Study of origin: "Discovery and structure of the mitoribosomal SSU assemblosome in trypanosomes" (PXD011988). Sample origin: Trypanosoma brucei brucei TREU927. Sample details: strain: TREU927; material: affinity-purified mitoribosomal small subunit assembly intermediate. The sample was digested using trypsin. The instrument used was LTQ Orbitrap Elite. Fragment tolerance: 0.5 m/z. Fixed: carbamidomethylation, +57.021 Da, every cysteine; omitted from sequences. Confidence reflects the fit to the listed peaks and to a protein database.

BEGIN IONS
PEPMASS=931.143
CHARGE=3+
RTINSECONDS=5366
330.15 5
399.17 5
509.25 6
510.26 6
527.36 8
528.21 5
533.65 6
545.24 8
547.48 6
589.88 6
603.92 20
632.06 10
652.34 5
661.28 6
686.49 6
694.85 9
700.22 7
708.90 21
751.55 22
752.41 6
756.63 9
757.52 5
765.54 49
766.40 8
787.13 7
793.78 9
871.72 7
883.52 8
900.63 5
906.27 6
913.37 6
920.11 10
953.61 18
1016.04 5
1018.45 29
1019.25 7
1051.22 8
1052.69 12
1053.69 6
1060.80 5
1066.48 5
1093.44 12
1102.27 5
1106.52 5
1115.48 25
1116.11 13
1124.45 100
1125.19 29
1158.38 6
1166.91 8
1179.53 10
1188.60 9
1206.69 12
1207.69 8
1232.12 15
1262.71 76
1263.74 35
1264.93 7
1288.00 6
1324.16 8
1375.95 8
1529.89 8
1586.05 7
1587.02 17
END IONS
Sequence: unassigned